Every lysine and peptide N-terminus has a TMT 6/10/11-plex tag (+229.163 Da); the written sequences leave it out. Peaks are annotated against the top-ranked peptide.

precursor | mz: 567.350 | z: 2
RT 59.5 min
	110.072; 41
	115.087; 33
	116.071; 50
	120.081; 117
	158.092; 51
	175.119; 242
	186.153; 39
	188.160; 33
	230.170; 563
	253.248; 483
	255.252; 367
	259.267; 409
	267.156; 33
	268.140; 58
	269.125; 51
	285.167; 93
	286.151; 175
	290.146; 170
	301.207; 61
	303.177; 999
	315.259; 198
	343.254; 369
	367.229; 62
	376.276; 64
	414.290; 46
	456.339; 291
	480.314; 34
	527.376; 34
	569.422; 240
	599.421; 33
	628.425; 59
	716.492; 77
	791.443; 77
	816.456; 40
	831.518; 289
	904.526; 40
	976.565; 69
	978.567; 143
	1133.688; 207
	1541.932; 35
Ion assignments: {"175.12": "y1 +R", "303.18": "y2 +Q", "791.44": "y6", "343.25": "b1 +I", "456.34": "b2 +I", "569.42": "b3 +L", "716.49": "b4 +F", "831.52": "b5 +D", "158.09": "y1-NH3", "285.17": "y2-H2O", "286.15": "y2-NH3", "315.26": "a1", "1133.69": "precursor", "120.08": "imm. F", "230.17": "cleaved tag"}
Suggested sequence: IILFDQR, 99%
Modifications: only the fixed ones; Molecular formula: C50[13C]4H89N12[15N]O13; Intensity explained: 62%; Bond coverage: 6 of 6; Source protein: Proline iminopeptidase (KIW84_015630, A0A9D5H0P7); Organism: Pisum sativum; Measured neutral mass: 1132.685 Da; Order not shown by the fragments: none

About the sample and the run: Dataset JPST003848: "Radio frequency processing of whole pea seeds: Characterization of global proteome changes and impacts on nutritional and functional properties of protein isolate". The biological material was derived from Lathyrus oleraceus subsp. oleraceus. The sample: material: seed protein isolate. Digestion was done with trypsin. Source instrument: Q Exactive.